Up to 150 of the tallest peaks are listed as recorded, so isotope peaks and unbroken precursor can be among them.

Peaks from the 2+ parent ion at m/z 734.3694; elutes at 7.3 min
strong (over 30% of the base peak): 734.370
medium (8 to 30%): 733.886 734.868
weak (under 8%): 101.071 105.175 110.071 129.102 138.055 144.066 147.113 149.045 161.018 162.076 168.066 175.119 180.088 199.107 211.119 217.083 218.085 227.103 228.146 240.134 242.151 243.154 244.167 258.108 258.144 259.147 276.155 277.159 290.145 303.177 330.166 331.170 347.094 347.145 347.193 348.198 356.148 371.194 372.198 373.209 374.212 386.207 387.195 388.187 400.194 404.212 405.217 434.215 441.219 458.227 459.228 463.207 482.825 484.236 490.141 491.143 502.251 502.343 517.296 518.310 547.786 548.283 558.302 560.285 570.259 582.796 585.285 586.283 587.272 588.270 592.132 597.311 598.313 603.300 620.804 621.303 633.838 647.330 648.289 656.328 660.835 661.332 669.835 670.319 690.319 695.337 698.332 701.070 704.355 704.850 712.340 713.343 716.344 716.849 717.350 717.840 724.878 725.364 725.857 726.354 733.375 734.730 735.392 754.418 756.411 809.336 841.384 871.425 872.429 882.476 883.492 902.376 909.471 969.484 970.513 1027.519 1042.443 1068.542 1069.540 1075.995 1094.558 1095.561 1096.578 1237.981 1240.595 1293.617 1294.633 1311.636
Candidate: ARGDVKEDVGHER 0.99
Formula: C59H98N22O22
Monoisotopic mass: 1466.7226 Da
Share of listed intensity explained: 74%
Bonds covered: 10 of 12
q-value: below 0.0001
Measured neutral mass: 1466.724 Da
Stretches of unproven order: A1-R2, G3-D4
Assignments: 110.071 is immonium H, 175.119 is y1, 211.119 is b2-NH3, 228.146 is b2, 372.198 is a4, 400.194 is b4, 441.219 is y3, 582.796 is b11(2+), 597.311 is y5, 598.313 is y5+i, 620.804 is y11(2+), 621.303 is y11(2+)+i, 712.340 is y6, 713.343 is y6+i, 725.364 is precursor-H2O(2+), 725.857 is precursor-NH3(2+), 726.354 is precursor-NH3(2+)+i, 734.370 is precursor(2+), 734.868 is precursor(2+)+i, 756.411 is b7, 841.384 is y7, 871.425 is b8, 872.429 is b8+i, 969.484 is y8, 970.513 is b9, 1027.519 is b10, 1068.542 is y9, 1069.540 is y9+i, 1240.595 is y11, 1293.617 is b12

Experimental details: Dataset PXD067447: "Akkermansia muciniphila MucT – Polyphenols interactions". This sample is of Akkermansia muciniphila ATCC BAA-835 origin. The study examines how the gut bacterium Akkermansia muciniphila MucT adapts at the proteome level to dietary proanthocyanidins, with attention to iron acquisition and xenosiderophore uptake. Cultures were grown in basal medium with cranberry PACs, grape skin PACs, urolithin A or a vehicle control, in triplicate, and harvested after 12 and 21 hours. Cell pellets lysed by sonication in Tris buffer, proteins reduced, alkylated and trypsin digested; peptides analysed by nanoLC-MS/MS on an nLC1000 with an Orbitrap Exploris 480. Sample details: strain: MucT (ATCC BAA-835); material: cells; medium: basal medium; treatment: vehicle control; time: 12 h. Protein digestion was performed with trypsin. The measurements used Orbitrap Exploris 480 as the mass spectrometer and HCD for fragmentation.